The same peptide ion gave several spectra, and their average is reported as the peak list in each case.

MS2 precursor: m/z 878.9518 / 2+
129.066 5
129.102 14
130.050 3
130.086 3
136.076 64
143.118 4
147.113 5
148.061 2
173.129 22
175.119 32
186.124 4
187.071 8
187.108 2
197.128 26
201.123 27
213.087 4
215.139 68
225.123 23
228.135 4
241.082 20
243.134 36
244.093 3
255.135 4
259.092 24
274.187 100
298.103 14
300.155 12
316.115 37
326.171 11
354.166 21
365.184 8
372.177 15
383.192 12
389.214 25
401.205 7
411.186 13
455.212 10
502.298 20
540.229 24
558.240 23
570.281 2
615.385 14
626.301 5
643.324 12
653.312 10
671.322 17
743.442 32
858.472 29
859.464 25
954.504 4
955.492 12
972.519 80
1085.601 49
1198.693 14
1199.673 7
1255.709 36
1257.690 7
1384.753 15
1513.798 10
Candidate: EIEEGLIN[Deamidated]N[Deamidated]QILDVR
Posterior probability: 99%
Other possibilities: none in contention
Mods: deamidation on N8 and deamidation on N9; Monoisotopic mass: 1755.8891 Da; Intensity explained: 58%; Protein match: DNA-directed RNA polymerase subunit omega (rpoZ, P0A800); Residues: 53-67; Organism: Escherichia coli
Fragment ions: 175.119: y1, 187.071: internal EG, 215.139: a2, 225.123: b2-H2O, 241.082: internal EE-H2O, 243.134: b2, 244.093: internal N[Deamidated]Q, 259.092: internal EE, 274.187: y2, 298.103: internal EEG-H2O, 300.155: internal EGL, 316.115: internal EEG, 354.166: b3-H2O, 372.177: b3, 389.214: y3, 502.298: y4, 540.229: b5-H2O, 558.240: b5, 615.385: y5, 643.324: a6, 653.312: b6-H2O, 671.322: b6, 743.442: y6, 858.472: y7, 859.464: y7 isotope, 955.492: y8-H2O, 1199.673: y10

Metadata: The sample was prepared from Escherichia coli. For these spectra the fragmentation method was HCD.